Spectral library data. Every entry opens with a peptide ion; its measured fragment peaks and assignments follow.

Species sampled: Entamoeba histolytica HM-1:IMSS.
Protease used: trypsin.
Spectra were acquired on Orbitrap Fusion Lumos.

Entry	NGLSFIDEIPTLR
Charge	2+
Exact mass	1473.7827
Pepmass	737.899
#Mass  height  Annotation
159.092  0.07
169.134  0.05
171.076  0.05
172.072  0.56  b2
173.092  0.07
173.128  0.10  int. LS-CO
175.119  0.24  y1
187.144  0.12
199.181  0.06
201.123  0.14  int. LS
214.086  0.05
215.139  0.12
226.119  0.08
233.165  0.06
235.108  0.06  int. SF
240.134  0.09  int. GLS-H2O
243.134  0.06  int. EI
244.213  0.22
254.150  0.07
257.161  0.09  a3
258.145  0.13  int. GLS
261.127  0.05
263.070  0.06
265.118  0.06
268.129  0.16  b3-NH3
285.156  0.51  b3
300.203  0.11
307.110  0.06
312.156  0.07
327.166  0.06
337.152  0.08
353.219  0.07
354.178  0.15  b4-H2O
355.160  0.05  b4-NH3
359.208  0.05
371.229  0.09
372.188  0.12  b4
387.203  0.07
388.161  0.09
421.154  0.13
456.224  0.06
469.276  0.13  y4-NH3
484.314  0.06
486.304  0.46  y4
534.237  0.06
549.282  0.07
599.325  0.11
599.387  0.35  y5
613.360  0.05
617.276  0.08
624.319  0.06
663.325  0.15
712.411  0.10
728.429  0.33  y6
776.408  0.09
841.456  0.05
843.456  0.81  y7
928.485  0.09
956.540  0.63  y8
992.482  0.10
1091.552  0.07
1103.608  0.50  y9
1172.630  0.05  y10-H2O
1190.640  1.00  y10
P(correct): 99%

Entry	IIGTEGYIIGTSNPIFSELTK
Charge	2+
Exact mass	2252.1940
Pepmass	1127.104
#Mass  height  Annotation
199.181  0.30  a2
200.139  0.08
227.176  0.15  b2
244.093  0.15
244.214  0.08
248.161  0.09  y2
262.152  0.13
334.176  0.08  int. GYI
350.136  0.08  int. EGY
367.235  0.08  b4-H2O
373.136  0.12
383.193  0.09
417.215  0.07
437.213  0.08
463.219  0.09  int. EGYI
480.208  0.07
508.204  0.16
551.258  0.08
577.319  0.19  y5
593.293  0.11
603.278  0.32
619.356  0.21
621.291  0.22
664.346  0.08
687.370  0.07  int. PIFSEL
706.375  0.14  y6-H2O
716.361  0.36  b7-H2O
724.388  0.27  y6
734.373  0.32  b7
758.417  0.08
829.445  0.15  b8-H2O
845.442  0.07
847.456  0.18  b8
878.433  0.08
927.025  0.08
932.480  0.13
934.525  0.32  y8
991.527  0.09
1045.552  0.15
1048.566  0.10  y9
1063.551  0.50
1135.598  0.21  y10
1158.547  0.07
1201.686  0.19
1209.132  0.07
1236.651  0.15  y11
1272.691  0.09
1275.669  0.11  y12-H2O
1276.656  0.09  y12-NH3
1293.666  1.00  y12
1385.741  0.46
1389.733  0.08  y13-NH3
1406.757  0.70  y13
1413.741  0.10
1446.255  0.08
1519.837  0.34  y14
1548.806  0.10
1635.846  0.11
1682.883  0.08  y15
1739.923  0.11  y16
1740.910  0.13
1782.904  0.07
1783.898  0.10
1868.999  0.08
P(correct): 99%

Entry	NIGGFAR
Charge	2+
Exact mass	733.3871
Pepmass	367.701
#Mass  height  Annotation
84.044  0.03
84.081  0.20
86.096  0.71  imm L/I
87.055  0.05  a1
88.039  0.16
104.070  0.02
110.071  0.02
120.081  0.19  imm F
129.102  0.14
130.086  0.07
132.102  0.02
136.076  0.03
141.102  0.09
147.113  0.11
155.118  0.15
156.077  0.07
158.092  0.03  y1-NH3
169.097  0.02
175.119  0.12  y1
183.113  0.15
183.149  0.01
186.124  0.02
187.144  0.02
199.180  0.02
200.139  0.79  a2
218.150  0.02
221.144  0.02
228.134  0.06  b2
229.129  0.06  y2-NH3
236.150  0.02
244.213  0.06
246.156  0.06  y2
260.196  0.03
262.119  0.06  int. GGF
267.116  0.04
288.203  0.03
289.187  0.02
293.223  0.01
297.192  0.02
300.203  0.03
305.160  0.02
315.671  0.21
325.187  0.03
333.157  0.02  int. GGFA
350.674  0.11
358.739  0.02
370.179  0.02
376.197  0.02  y3-NH3
385.186  0.02
393.224  0.02  y3
416.250  0.02
443.196  0.04
450.246  0.08  y4
471.292  0.02
480.248  0.03
490.239  0.05  y5-NH3
506.334  0.03
507.267  1.00  y5
517.251  0.02
579.315  0.02
588.214  0.02
605.401  0.03
620.349  0.03  y6
630.335  0.16
P(correct): 99%

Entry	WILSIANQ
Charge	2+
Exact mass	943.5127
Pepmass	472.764
#Mass  height  Annotation
99.044  0.17
101.060  0.12
101.071  0.27  imm Q
102.055  0.25
110.071  0.10
111.080  0.06
113.060  0.10
120.081  0.94
123.041  0.07
123.081  0.08
129.102  0.12
130.050  0.43  y1-NH3
130.065  0.09
133.061  0.09
136.076  0.09
147.076  0.71  y1
147.113  0.10
159.092  0.37  imm W
170.060  0.09
173.129  0.08
175.119  0.14
181.084  0.07
183.113  0.07
183.149  0.15
186.088  0.08
187.071  0.07
187.087  0.08
187.108  0.07
199.180  0.15
201.124  0.31
209.079  0.09
211.144  0.12
226.082  0.13
227.066  0.15
227.155  0.06
227.176  0.11
229.119  0.09
233.165  0.07
244.093  0.30  y2-NH3
244.213  0.37
249.124  0.07
255.149  0.16
261.119  0.21  y2
263.139  1.00
270.109  0.15
272.176  0.83  a2
277.119  0.08
296.197  0.23  int. ILS-H2O
298.103  0.15
300.171  0.52  b2
300.203  0.37
314.209  0.06  int. ILS
315.130  0.09  y3-NH3
325.162  0.07
369.192  0.11
385.245  0.07  int. LSIA
397.294  0.06
413.254  0.13  b3
440.229  0.07
482.275  0.32  b4-H2O
500.286  0.17  b4
578.335  0.06
595.359  0.07  b5-H2O
718.389  0.08
P(correct): 99%

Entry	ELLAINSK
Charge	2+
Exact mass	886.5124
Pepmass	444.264
#Mass  height  Annotation
101.071  0.04
102.055  0.13  a1
110.071  0.07
114.103  0.03
120.081  0.09
129.066  0.06
129.102  0.24  y1-H2O
130.086  0.09  y1-NH3
136.076  0.24
141.066  0.05
147.113  0.21  y1
149.045  0.15
157.133  0.18  int. LA-CO
165.055  0.05
167.055  0.15
175.119  0.07
182.081  0.07
185.128  0.20  int. LA
186.087  0.04
187.144  0.12
197.128  0.42
199.181  0.06
202.082  0.05  int. NS
215.139  0.93  a2
216.098  0.03
216.134  0.06  y2-H2O
221.145  0.04
223.063  0.04
225.043  0.06
225.123  0.13  b2-H2O
228.134  0.07  int. IN
234.145  0.31  y2
243.134  0.24  b2
244.166  0.07
244.213  0.25
298.213  0.03  int. LLA
299.172  0.08  int. AIN
300.203  0.14
310.213  0.06
313.150  0.05
314.219  0.03
315.166  0.05  int. INS
323.200  0.05  y6²⁺
330.178  0.04  y3-H2O
331.161  0.16  y3-NH3
338.207  0.22  b3-H2O
341.017  0.23
342.997  0.03
348.188  0.55  y3
359.028  0.95
386.204  0.04  int. AINS
397.293  0.03
409.245  0.04  b4-H2O
421.801  0.04
426.272  0.03
429.089  0.04
461.272  0.52  y4
514.298  0.04  y5-H2O
515.284  0.04  y5-NH3
532.309  1.00  y5
588.325  0.03
628.369  0.03  y6-NH3
645.392  0.61  y6
701.409  0.05
P(correct): 99%

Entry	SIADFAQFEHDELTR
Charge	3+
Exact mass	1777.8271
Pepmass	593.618
#Mass  height  Annotation
157.134  0.02
159.077  0.03  int. AD-CO
167.055  0.03
172.071  0.02
173.128  1.00  a2
175.119  0.09  y1
187.071  0.03  int. AD
187.144  0.03  int. LT-CO
191.118  0.03  int. FA-CO
200.103  0.04  int. AQ
200.140  0.05
201.124  0.24  b2
215.139  0.02  int. LT
219.113  0.04  int. FA
221.084  0.10
228.135  0.02
235.108  0.05  int. DF-CO
239.095  0.10
244.213  0.13
249.123  0.02
256.191  0.03
263.103  0.04  int. DF
268.979  0.02
272.161  0.02  b3
281.051  0.03
285.010  0.19
299.062  0.11
300.203  0.06
334.140  0.13  int. ADF
347.172  0.03  int. FAQ
355.070  0.70
373.080  0.03
385.692  0.04  y6²⁺
389.250  0.04  y3
405.177  0.05  int. QFE
415.037  0.03
418.995  0.05
478.267  0.04
518.294  0.07  y4
523.749  0.04  y8²⁺
545.258  0.02
578.770  0.05  y9-H2O²⁺
579.266  0.11  y9-NH3²⁺
587.778  0.02  y9²⁺
605.779  0.03
623.296  0.10  y10²⁺
633.319  0.08  y5
688.317  0.02  y11-NH3²⁺
696.830  0.09  y11²⁺
745.832  0.02  y12-NH3²⁺
754.343  0.05  y12²⁺
763.471  0.02
770.378  0.17  y6
781.352  0.02  y13-NH3²⁺
789.861  0.15  y13²⁺
796.506  0.04
881.410  0.02  y7-H2O
899.421  0.15  y7
959.562  0.03
1046.489  0.24  y8
1156.532  0.02  y9-H2O
1157.524  0.05  y9-NH3
1174.548  0.08  y9
1245.588  0.07  y10
P(correct): 99%